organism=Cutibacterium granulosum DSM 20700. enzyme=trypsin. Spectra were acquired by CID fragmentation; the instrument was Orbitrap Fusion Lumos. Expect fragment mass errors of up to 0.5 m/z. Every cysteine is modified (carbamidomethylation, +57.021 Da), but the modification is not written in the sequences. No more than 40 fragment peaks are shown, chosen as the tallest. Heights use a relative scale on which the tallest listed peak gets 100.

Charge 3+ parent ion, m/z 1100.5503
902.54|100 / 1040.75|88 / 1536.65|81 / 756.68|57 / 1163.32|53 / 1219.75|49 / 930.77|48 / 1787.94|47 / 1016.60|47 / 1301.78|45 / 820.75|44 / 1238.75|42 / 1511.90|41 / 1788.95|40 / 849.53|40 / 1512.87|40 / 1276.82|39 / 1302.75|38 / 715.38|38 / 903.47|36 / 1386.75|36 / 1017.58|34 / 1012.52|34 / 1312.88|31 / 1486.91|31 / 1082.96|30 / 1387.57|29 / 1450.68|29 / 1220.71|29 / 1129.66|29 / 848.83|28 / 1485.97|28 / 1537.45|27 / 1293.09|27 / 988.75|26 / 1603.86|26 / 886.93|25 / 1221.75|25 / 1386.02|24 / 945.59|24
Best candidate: NLTAEFADLMLGYYGKPIGDLN[+0.9840]PDIVEMAK
P(correct): 0.35
Fragment matches:
- 902.54: y8
- 1536.65: y28(2+)
- 1163.32: y21(2+)
- 1219.75: y22(2+) or b11
- 1787.94: b16
- 1788.95: b16 M+1
- 849.53: y16(2+)
- 1512.87: y14
- 1276.82: b12
- 1302.75: y12
- 903.47: y8 M+1
- 1017.58: y9
- 1012.52: y18(2+)
- 1312.88: y24(2+)
- 1450.68: y26(2+)
- 1386.02: y25(2+)